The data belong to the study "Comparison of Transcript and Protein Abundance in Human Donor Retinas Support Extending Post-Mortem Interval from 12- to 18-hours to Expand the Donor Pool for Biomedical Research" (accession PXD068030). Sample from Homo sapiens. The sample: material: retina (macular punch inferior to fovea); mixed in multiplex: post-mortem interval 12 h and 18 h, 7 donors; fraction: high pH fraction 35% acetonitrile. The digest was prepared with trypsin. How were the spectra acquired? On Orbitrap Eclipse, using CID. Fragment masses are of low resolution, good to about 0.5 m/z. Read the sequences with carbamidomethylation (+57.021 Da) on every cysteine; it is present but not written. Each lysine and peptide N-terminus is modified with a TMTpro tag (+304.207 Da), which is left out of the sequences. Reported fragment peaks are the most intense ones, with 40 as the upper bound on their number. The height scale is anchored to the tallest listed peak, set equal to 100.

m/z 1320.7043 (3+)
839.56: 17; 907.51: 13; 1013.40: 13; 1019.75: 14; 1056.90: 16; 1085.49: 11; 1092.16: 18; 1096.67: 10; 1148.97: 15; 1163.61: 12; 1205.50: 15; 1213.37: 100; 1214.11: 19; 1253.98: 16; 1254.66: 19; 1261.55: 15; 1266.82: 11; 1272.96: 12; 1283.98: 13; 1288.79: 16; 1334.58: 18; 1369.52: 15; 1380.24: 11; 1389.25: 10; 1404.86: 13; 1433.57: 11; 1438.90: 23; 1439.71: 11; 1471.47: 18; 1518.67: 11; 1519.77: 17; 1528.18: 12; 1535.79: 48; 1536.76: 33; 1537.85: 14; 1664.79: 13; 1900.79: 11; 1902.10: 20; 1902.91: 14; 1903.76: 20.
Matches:
  NAATEDLWESLENASGKPIAAVMNTWTK (very likely, 90%)
Formula: C157[13C]21H282N38[15N]6O54S
Matched intensity: 54%
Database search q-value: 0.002
Protein: Puromycin-sensitive aminopeptidase (NPEPPS, P55786)
Residues: 472-499
Organism: Homo sapiens
Order not shown by the fragments: N1-D6, S10-L11, S15-K17, P18-A20, V22-N24, T25-K28
Peaks accounted for:
839.56  y4+
1056.90  y14++
1092.16  y15++
1148.97  y16++
1205.50  b8+
1213.37  b17++
1214.11  y17++
1254.66  y8+
1334.58  b9+
1380.24  b21-H2O++
1389.25  b21++
1438.90  y10+ or b22++
1471.47  y21++
1528.18  y22++
1535.79  y11+
1536.76  y11+ iso1